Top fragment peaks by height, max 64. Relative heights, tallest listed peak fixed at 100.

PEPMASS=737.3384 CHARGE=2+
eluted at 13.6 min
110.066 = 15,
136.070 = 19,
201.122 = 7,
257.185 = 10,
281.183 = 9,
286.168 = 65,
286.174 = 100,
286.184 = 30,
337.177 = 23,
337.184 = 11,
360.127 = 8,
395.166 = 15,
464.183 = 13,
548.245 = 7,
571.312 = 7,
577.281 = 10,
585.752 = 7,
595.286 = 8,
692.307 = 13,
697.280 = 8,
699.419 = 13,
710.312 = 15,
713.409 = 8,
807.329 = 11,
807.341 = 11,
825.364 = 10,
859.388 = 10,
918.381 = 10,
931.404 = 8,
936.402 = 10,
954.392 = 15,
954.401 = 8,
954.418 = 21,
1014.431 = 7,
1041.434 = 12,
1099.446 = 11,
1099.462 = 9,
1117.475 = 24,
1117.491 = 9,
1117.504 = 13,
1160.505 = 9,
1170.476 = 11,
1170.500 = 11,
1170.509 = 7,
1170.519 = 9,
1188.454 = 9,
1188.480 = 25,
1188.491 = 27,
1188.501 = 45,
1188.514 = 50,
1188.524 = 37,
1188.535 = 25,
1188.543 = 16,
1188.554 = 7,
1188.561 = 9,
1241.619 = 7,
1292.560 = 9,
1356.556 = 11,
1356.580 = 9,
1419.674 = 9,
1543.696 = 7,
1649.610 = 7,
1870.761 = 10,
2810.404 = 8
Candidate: EQHSIDDEYAPAV
Confidence: 0.99
Other candidates: none
Mods: none; Mass error: +13.8 ppm; Bond coverage: 8 of 12; Protein match: Glycosylated lysosomal membrane protein (GLMP, Q8WWB7); Protein's organism: Homo sapiens
Fragment ions: 286.174 = y3, 395.166 = b3, 595.286 = b5, 710.312 = b6, 825.364 = b7, 954.392 = b8, 1117.475 = b9, 1188.480 = b10, 1356.580 = b12, 464.183 = b4-H2O, 577.281 = b5-H2O, 692.307 = b6-H2O, 807.329 = b7-H2O, 936.402 = b8-H2O, 1099.446 = b9-H2O, 1170.476 = b10-H2O, 585.752 = b10-H2O 2+, 1160.505 = a10

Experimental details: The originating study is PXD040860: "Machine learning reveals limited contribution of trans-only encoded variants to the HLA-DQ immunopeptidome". organism=Homo sapiens. Sample conditions: run type: fraction series; strain: IHW09061; material: HLA-homozygous B lymphoblastoid cells; medium: RPMI with 15% fetal bovine serum and sodium pyruvate; extract: HLA-DQ-bound peptides (SPVL3 antibody affinity eluate); fraction: RP-HPLC fraction 19. Digestion enzyme: none used. The experiment used TripleTOF 5600 as its mass spectrometer.